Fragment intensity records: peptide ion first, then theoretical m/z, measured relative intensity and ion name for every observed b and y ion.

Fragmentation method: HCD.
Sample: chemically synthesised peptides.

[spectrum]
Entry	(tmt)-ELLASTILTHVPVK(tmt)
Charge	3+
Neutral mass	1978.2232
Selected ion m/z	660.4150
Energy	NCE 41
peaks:
peak(572.3969, 100.0) y3
peak(376.2757, 42.0) y1
peak(844.4977, 29.0) b6
peak(585.3809, 18.0) b3
peak(957.5818, 16.0) b7
peak(656.4180, 15.0) b4
peak(671.4653, 14.0) y4
peak(472.2969, 11.0) b2
peak(1070.6659, 11.0) b8
peak(743.4501, 10.0) b5
peak(1171.7135, 8.0) b9
peak(359.2128, 7.0) b1
peak(475.3441, 7.0) y2
peak(286.7021, 2.0) y3(2+)

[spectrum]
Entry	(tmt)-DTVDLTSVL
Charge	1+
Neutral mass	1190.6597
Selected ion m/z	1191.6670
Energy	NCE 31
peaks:
peak(660.3402, 100.0) b4
peak(773.4243, 55.0) b5
peak(961.5040, 45.0) b7
peak(874.4719, 37.0) b6
peak(1060.5724, 30.0) b8
peak(446.2448, 19.0) b2
peak(545.3132, 14.0) b3
peak(345.1971, 13.0) b1

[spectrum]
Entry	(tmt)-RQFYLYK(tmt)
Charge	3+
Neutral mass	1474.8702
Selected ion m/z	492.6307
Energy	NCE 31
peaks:
peak(539.3391, 100.0) y2
peak(661.3983, 72.0) b3
peak(376.2757, 46.0) y1
peak(652.4232, 44.0) y3
peak(469.2765, 30.0) b5(2+)
peak(412.7345, 29.0) b4(2+)
peak(257.6686, 12.0) b2(2+)
peak(815.4865, 12.0) y4
peak(331.2028, 11.0) b3(2+)
peak(550.8082, 11.0) b6(2+)
peak(824.4617, 9.0) b4
peak(270.1732, 8.0) y2(2+)
peak(937.5457, 8.0) b5
peak(962.5549, 7.0) y5
peak(193.6393, 6.0) b1(2+)
peak(386.2713, 5.0) b1
peak(1100.6090, 4.0) b6
peak(1090.6134, 2.0) y6
peak(326.7152, 1.0) y3(2+)